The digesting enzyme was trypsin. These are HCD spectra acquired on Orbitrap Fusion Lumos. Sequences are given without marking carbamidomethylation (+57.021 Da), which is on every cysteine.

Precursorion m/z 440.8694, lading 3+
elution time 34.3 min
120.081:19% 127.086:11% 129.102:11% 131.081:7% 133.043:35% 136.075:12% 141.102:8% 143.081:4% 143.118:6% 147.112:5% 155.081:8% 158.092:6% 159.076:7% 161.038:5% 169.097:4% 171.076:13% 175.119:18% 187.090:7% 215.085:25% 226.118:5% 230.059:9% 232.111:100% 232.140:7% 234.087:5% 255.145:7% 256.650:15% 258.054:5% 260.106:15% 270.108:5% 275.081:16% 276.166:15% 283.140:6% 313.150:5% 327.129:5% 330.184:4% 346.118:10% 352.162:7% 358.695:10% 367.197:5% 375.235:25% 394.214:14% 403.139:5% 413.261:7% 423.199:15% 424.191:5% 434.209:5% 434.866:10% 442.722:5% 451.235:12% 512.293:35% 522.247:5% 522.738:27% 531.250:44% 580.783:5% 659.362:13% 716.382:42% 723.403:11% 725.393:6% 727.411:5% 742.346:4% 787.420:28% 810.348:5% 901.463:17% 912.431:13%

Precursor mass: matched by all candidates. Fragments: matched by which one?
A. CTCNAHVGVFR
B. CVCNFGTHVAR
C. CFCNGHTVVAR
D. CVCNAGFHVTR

CVCNAGFHVTR (D). Matched b and y fragment ions: 2 for A, 8 for B, 2 for C and 16 for D.

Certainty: almost certain, 99%
Identified fragments:
mz,ion
175.119,y1 +R
276.166,y2 +T
375.235,y3 +V
512.293,y4 +H
256.650,y4^2+
659.362,y5 +F
330.184,y5^2+
716.382,y6 +G
358.695,y6^2+
787.420,y7 +A
394.214,y7^2+
901.463,y8 +N
451.235,y8^2+
531.250,y9^2+ +C
580.783,y10^2+ +V
260.106,b2 +CV
158.092,y1-NH3
442.722,y8-NH3^2+
522.247,y9-H2O^2+
522.738,y9-NH3^2+
133.043,a1
232.111,a2
434.866,precursor-H2O^3+
275.081,int(CN)
346.118,int(CNA)
403.139,int(CNAG)
120.081,imm(F)